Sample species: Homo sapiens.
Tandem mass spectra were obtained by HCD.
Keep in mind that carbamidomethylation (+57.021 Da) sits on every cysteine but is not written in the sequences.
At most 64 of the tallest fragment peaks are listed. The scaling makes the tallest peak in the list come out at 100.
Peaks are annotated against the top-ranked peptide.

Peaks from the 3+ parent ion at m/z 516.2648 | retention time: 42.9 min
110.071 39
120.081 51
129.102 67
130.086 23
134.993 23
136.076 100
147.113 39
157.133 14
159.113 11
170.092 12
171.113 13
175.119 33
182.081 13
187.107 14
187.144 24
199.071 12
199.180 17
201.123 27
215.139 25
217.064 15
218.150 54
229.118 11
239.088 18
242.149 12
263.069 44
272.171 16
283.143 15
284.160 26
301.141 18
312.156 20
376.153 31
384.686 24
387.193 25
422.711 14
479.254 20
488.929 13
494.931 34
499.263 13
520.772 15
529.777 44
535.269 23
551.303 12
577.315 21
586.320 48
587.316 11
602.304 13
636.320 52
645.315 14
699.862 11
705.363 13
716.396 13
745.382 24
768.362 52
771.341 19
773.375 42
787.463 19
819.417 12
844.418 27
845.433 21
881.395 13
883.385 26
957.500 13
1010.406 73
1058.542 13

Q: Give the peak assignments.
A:
m/z 147.113: y1
m/z 218.150: y2
m/z 535.269: y5
m/z 636.320: y6
m/z 773.375: y7
m/z 387.193: y7++
m/z 844.418: y8
m/z 422.711: y8++
m/z 957.500: y9
m/z 479.254: y9++
m/z 1058.542: y10
m/z 529.777: y10++
m/z 586.320: y11++
m/z 263.069: b2
m/z 376.153: b3
m/z 129.102: y1-H2O
m/z 130.086: y1-NH3
m/z 201.123: y2-NH3
m/z 520.772: y10-H2O++
m/z 577.315: y11-H2O++
m/z 199.071: b2-CH4SO
m/z 312.156: b3-CH4SO
m/z 494.931: precursor-CH4SO+++
m/z 110.071: imm H

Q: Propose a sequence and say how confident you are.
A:
1. M[Oxidation]DILTLAHTSTEAK | 99%

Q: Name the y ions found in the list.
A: y1, y2, y5, y6, y7, y8, y9, y10 and y11.

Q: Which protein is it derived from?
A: Mucin-20 (MUC20, Q8N307), residues 157 to 170.

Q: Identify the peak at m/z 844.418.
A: The annotation at m/z 844.418 is y8, which stands for the last 8 residues (AHTSTEAK), charge 1+.

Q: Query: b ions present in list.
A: b2 and b3.